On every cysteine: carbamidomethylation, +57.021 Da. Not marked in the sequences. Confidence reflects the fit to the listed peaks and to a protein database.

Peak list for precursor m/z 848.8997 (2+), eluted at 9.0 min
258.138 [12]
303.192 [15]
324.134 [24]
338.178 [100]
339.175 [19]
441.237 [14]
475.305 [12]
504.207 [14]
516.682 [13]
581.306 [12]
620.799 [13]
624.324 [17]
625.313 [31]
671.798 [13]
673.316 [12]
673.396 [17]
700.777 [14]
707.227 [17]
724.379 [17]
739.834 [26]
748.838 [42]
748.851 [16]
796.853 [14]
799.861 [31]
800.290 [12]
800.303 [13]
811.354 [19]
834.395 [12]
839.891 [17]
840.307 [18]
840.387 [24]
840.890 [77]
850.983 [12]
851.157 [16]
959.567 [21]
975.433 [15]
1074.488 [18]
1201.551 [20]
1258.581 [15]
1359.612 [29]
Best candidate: VTHTGQVYDDKDYR [firm, 99%]
Modified residues: none
Formula: C73H109N21O26
Calculated monoisotopic mass: 1695.7853 Da
Precursor error: -0.2 ppm
Explained intensity: 37%
Protein: NADH dehydrogenase [ubiquinone] iron-sulfur protein 6, mitochondrial (NDUFS6, O75380)
Protein's organism: Homo sapiens
Residues the ladder does not order: V1-T2, Q6-Y8, K11-D12, Y13-R14
Peak assignments: b3 = 338.178, y12++ = 748.838, b12 = 1359.612, y12-H2O++ = 739.834, precursor-NH3++ = 840.387, y9 = 1201.551, y6 = 811.354, precursor-H2O++ = 839.891, y10 = 1258.581, b12-NH3++ = 671.798, y4 = 581.306

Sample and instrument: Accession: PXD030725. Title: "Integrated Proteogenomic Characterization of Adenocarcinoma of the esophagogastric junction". The sample analysed here came from Homo sapiens. Sample conditions: material: esophagogastric junction tissue. Protease: trypsin. The data come from autoflex.